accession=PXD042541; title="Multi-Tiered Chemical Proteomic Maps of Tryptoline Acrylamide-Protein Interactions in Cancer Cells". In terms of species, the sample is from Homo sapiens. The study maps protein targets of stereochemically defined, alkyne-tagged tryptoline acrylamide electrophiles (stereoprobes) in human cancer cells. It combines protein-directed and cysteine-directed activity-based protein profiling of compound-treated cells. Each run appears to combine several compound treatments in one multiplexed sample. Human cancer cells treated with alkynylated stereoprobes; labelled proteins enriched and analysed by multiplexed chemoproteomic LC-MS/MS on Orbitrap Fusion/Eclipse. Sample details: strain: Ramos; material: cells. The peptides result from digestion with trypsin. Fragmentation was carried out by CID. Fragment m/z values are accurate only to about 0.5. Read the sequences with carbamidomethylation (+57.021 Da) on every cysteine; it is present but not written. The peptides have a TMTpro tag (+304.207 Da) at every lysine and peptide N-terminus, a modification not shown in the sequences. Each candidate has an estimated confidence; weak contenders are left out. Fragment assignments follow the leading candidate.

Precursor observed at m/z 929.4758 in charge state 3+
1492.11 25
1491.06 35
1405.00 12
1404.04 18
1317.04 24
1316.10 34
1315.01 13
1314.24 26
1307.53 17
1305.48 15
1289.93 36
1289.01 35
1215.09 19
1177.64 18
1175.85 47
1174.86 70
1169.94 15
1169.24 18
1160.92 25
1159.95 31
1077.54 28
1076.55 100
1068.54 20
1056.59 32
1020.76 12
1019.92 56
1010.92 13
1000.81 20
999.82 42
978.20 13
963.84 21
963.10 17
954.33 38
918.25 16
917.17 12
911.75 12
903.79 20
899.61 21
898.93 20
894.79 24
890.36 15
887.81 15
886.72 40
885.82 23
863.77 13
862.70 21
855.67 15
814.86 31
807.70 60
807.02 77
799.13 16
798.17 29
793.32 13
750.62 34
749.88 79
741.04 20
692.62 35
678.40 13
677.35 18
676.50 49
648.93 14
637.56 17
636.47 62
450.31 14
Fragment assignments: 450.31 y4; 636.47 y5 +W; 862.70 y7 +LI; 1174.86 y10 +PSQ; 1289.01 y11 +N; 1404.04 y12 +D; 1491.06 y13 +S; 814.86 y14²⁺ +H; 894.79 y15²⁺ +C; 676.50 b3 +ELE; 886.72 b5 +PL; 999.82 b6 +L; 1159.95 b7 +C; 692.62 b9²⁺ +HS; 807.02 b11²⁺ +DN; 855.67 b12²⁺ +P; 963.10 b14²⁺ +SQ; 1019.92 b15²⁺ +L; 1076.55 b16²⁺ +I; 1169.24 b17²⁺ +W; 741.04 b10-H2O²⁺; 798.17 b11-H2O²⁺; 890.36 b13-H2O²⁺; 954.33 b14-H2O²⁺; 1010.92 b15-H2O²⁺; 749.88 y6 or b10²⁺; 637.56 y5 13C; 677.35 b3 13C; 863.77 y7 13C; 887.81 b5 13C; 1000.81 b6 13C; 1160.92 b7 13C; 1175.85 y10 13C; 1405.00 y12 13C; 1492.11 y13 13C
Best hit: ELEPLLCHSDNPSQLIWTSSR, 0.99
Mods: only the fixed ones
Chemical formula: C115[13C]7H193N31[15N]2O39S
Matched intensity: 66%
Bonds covered: 13 of 20
Protein's organism: Homo sapiens